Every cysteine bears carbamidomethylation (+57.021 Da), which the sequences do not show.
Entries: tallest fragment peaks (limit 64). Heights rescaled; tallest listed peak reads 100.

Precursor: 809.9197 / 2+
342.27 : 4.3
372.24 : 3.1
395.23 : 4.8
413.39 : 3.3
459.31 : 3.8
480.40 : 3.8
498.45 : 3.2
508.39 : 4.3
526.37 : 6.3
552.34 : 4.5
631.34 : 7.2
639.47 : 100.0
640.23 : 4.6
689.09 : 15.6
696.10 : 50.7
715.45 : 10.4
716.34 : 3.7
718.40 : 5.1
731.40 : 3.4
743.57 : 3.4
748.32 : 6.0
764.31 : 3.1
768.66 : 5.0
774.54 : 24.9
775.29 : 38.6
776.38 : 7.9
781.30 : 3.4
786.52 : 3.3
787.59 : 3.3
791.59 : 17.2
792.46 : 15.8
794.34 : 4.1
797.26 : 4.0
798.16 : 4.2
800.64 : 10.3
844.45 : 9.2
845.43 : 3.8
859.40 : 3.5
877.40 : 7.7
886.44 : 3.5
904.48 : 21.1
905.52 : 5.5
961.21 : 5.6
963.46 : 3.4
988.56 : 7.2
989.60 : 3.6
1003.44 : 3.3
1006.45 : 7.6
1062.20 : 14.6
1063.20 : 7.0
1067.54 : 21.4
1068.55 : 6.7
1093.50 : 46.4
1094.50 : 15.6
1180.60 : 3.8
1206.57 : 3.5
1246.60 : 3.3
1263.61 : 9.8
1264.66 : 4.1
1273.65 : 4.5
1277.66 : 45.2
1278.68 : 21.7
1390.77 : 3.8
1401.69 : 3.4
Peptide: VELPLYEGSGDIQAK
ID confidence: secure
Elemental formula: C72H115N17O25
Monoisotopic mass: 1617.8250 Da
Precursor error: -0.1 ppm
Backbone bonds with an ion: 11 of 14
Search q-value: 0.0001
Taxon: Chlamydomonas reinhardtii
Observed mass: 1617.825 Da
Assigned peaks:
y4	459.31
y6	631.34
y7	718.40
y8	775.29
y9	904.48
y10	1067.54
y11	1180.60
y12	1277.66
y12++	639.47
y13	1390.77
y13++	696.10
b3	342.27
b5	552.34
b6	715.45
b7	844.45
b9	988.56
b12	1273.65
b13	1401.69
y9-H2O	886.44
b6 isotope	716.34
y8 isotope	776.38
b7 isotope	845.43
y9 isotope	905.52
b9 isotope	989.60
y10 isotope	1068.55
y12 isotope	1278.68

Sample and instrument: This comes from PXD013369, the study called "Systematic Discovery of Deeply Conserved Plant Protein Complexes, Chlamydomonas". Sample organism: Chlamydomonas reinhardtii. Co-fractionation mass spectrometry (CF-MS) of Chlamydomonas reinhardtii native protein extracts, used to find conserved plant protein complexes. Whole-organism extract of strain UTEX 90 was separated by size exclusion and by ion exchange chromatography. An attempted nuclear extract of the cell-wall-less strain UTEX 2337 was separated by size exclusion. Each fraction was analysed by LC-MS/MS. Conditions of this sample: run type: fraction series; material: whole cells; fraction: 50. The digestion used trypsin. The fragments were produced by CID. The fragment scans are low resolution (about ±0.5 m/z).